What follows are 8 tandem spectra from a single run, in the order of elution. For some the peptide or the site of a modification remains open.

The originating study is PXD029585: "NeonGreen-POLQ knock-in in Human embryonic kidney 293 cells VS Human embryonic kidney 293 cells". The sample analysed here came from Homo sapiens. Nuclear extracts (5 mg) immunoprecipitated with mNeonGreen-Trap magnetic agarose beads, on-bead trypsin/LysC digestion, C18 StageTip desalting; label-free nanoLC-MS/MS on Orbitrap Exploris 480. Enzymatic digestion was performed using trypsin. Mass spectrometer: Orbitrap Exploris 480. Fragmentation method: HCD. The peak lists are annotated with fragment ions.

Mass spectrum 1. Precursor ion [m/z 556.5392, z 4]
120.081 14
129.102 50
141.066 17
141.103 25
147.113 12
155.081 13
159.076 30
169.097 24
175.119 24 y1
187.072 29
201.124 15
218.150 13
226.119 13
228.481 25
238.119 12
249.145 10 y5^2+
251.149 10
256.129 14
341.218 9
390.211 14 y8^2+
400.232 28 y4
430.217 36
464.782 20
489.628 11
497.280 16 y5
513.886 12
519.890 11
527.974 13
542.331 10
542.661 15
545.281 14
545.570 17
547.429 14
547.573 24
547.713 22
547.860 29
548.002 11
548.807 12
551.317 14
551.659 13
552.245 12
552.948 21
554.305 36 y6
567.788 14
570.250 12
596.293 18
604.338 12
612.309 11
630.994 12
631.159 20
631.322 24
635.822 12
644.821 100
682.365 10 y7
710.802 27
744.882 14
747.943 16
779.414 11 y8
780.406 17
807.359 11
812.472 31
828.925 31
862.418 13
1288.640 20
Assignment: QALSTETGKGKDVEPQGPPAGR - 0.90
Modifications: none

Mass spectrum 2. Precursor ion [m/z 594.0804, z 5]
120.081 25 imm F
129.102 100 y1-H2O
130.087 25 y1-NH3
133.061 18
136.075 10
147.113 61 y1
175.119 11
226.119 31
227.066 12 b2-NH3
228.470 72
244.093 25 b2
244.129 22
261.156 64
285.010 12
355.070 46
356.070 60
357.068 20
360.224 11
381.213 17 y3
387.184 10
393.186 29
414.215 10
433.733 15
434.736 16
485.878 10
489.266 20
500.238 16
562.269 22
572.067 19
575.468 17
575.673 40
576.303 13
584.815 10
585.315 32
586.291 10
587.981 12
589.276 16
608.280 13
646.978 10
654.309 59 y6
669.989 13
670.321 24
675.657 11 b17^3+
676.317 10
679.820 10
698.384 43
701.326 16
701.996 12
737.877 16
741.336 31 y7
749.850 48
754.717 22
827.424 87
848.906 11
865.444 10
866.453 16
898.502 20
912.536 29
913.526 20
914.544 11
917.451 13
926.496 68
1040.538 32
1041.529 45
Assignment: DQNENRWQNRKPLSGNSNSSGSESFK - 0.60; something else - 0.40
Likely co-fragmented peptide: LRAELDEVNK, 2+, precursor 593.82. Ions: y2 261.156, y3 360.224, y4 489.266, b6 698.384, b7 827.424, y8 917.451, b8 926.496, b9 1040.538

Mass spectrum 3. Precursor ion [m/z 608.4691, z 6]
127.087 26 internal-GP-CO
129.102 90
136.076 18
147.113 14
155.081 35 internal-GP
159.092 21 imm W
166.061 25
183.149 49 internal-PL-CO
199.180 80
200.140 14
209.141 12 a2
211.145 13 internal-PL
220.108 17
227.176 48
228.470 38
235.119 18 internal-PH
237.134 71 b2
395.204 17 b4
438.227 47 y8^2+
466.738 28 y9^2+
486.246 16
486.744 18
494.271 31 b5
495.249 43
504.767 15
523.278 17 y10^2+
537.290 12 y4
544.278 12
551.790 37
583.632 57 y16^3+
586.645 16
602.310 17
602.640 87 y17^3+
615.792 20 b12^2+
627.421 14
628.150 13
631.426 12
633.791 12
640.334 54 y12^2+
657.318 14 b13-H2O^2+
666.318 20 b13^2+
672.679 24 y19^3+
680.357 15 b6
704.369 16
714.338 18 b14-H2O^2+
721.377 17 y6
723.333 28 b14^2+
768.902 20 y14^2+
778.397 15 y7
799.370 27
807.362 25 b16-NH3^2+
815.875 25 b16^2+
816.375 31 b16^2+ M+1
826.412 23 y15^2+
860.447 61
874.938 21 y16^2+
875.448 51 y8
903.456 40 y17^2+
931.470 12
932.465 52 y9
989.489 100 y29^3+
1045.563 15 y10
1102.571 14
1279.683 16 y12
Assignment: VHSAVWNGNHGATNQGPLGPDEKPHLGPGPSHQPR - 0.99
Modifications: none

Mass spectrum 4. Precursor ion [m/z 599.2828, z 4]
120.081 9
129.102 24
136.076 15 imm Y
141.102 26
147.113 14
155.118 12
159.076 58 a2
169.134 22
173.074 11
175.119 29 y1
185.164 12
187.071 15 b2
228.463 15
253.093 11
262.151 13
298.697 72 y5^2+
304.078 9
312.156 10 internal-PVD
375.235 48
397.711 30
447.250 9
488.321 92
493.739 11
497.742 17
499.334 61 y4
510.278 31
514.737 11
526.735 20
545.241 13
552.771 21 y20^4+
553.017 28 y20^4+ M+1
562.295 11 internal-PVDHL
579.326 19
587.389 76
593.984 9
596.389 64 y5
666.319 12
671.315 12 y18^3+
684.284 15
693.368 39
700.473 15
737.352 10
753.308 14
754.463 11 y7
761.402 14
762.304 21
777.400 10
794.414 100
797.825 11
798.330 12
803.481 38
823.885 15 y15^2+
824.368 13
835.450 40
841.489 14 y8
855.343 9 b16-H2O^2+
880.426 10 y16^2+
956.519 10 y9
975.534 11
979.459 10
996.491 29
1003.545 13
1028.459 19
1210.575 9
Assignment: DAPVDHLGTEHCYDSSAPPKVR - 0.90
Modifications: none

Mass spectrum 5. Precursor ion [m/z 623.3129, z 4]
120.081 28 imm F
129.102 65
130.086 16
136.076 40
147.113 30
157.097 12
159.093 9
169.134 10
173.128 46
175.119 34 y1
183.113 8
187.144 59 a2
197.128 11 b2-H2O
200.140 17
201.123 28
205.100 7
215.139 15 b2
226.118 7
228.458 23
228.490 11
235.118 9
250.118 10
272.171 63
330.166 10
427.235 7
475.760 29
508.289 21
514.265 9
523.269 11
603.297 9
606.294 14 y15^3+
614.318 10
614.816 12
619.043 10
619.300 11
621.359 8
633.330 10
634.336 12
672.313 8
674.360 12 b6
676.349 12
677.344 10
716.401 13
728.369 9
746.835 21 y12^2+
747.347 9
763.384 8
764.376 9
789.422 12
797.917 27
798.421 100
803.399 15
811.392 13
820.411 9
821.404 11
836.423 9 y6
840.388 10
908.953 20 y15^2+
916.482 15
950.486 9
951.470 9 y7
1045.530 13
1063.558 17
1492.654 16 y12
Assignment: TLQVTMPVKPTNDNDEFEKQR - 0.90
Modifications: none

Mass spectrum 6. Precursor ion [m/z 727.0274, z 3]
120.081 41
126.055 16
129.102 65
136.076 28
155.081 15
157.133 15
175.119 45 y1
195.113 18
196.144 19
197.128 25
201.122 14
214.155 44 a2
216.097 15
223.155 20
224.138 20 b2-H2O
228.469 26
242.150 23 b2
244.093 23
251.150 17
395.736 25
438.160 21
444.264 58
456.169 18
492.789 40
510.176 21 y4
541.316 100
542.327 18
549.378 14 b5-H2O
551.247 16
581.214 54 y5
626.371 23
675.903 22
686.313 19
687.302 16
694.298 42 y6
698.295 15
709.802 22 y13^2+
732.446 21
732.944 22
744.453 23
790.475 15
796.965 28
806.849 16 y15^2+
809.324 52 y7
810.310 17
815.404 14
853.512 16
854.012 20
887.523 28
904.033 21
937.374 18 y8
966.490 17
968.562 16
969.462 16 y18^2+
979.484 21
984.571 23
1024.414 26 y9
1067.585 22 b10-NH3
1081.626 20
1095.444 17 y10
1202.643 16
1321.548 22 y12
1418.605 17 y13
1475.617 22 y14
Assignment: QLIIVHGPPEASQDLAECCR - 0.99
Modifications: none

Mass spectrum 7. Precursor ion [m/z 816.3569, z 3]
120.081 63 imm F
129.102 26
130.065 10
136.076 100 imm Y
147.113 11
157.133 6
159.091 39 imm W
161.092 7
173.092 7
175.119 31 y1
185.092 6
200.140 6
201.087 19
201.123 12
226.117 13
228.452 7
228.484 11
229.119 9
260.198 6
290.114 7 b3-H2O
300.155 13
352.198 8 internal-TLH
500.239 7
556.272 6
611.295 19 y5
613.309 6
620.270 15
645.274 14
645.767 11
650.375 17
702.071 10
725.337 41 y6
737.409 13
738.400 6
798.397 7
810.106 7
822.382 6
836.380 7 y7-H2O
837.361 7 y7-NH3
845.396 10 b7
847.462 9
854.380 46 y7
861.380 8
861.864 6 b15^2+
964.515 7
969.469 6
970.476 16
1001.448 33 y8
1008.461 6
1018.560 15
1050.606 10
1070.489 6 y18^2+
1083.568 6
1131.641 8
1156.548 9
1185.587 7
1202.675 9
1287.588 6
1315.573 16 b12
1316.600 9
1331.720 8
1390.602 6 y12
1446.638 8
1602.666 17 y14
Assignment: GSYWTLHPDSGNMFENGCYLR - 0.90
Modifications: none

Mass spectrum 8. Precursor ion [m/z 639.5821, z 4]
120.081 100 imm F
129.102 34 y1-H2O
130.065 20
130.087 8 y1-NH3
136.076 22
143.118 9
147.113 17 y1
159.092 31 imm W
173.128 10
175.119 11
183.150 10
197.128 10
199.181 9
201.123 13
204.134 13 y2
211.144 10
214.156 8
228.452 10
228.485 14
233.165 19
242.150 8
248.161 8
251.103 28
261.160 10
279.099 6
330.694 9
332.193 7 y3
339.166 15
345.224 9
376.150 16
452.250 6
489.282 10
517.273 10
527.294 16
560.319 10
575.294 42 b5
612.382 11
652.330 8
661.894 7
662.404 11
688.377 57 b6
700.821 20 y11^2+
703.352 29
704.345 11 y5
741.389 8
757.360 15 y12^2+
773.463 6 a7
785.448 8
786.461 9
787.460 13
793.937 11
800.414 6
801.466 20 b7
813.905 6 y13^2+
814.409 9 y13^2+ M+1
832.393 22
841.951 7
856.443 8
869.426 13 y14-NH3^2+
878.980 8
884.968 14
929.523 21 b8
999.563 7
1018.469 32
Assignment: FRVGDIIQIISKDDHNWWQGK - 0.99
Modifications: none